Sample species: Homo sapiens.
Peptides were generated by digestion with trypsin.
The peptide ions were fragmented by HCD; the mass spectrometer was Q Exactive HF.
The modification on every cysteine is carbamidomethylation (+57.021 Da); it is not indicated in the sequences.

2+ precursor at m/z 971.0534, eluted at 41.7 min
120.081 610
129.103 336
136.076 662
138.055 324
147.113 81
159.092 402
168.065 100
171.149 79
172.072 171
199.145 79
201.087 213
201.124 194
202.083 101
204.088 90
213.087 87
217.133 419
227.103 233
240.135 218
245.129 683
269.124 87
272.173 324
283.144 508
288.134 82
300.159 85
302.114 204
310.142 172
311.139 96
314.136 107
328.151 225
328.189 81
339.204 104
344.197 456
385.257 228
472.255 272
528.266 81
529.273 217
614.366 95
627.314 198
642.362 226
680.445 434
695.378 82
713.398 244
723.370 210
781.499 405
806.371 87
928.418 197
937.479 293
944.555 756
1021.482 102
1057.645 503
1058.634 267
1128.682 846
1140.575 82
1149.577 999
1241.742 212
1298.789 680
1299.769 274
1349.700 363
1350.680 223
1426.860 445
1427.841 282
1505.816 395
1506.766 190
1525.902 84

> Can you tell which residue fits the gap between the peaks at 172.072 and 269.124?
Subtraction gives 97.052, which matches the residue mass of proline (P) (97.053).

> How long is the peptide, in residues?
Number of residues: 17.

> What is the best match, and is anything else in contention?
(carb)-QPFVQGLALYTPVVLPR (0.90)

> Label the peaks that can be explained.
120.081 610 Imm-F
129.103 336 unassigned
136.076 662 Imm-Y
138.055 324 unassigned
147.113 81 unassigned
159.092 402 unassigned
168.065 100 unassigned
171.149 79 unassigned
172.072 171 b1
199.145 79 unassigned
201.087 213 unassigned
201.124 194 unassigned
202.083 101 unassigned
204.088 90 unassigned
213.087 87 unassigned
217.133 419 unassigned
227.103 233 unassigned
240.135 218 unassigned
245.129 683 unassigned
269.124 87 b2
272.173 324 y2
283.144 508 unassigned
288.134 82 unassigned
300.159 85 unassigned
302.114 204 unassigned
310.142 172 unassigned
311.139 96 unassigned
314.136 107 unassigned
328.151 225 unassigned
328.189 81 unassigned
339.204 104 unassigned
344.197 456 internal-PFV
385.257 228 y3
472.255 272 internal-PFVQ
528.266 81 unassigned
529.273 217 unassigned
614.366 95 unassigned
627.314 198 unassigned
642.362 226 internal-PFVQGL
680.445 434 y6
695.378 82 unassigned
713.398 244 unassigned
723.370 210 unassigned
781.499 405 y7
806.371 87 unassigned
928.418 197 unassigned
937.479 293 unassigned
944.555 756 y8
1021.482 102 unassigned
1057.645 503 y9
1058.634 267 unassigned
1128.682 846 y10
1140.575 82 unassigned
1149.577 999 unassigned
1241.742 212 y11
1298.789 680 y12
1299.769 274 unassigned
1349.700 363 unassigned
1350.680 223 unassigned
1426.860 445 y13
1427.841 282 unassigned
1505.816 395 unassigned
1506.766 190 unassigned
1525.902 84 y14

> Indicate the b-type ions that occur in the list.
b1 and b2.

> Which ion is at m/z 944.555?
The peak at m/z 944.555 comes from y8, that is, the last 8 residues (YTPVVLPR), charge 1+.

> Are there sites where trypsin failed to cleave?
Missed cleavages: none.

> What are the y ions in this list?
y2, y3, y6, y7, y8, y9, y10, y11, y12, y13 and y14.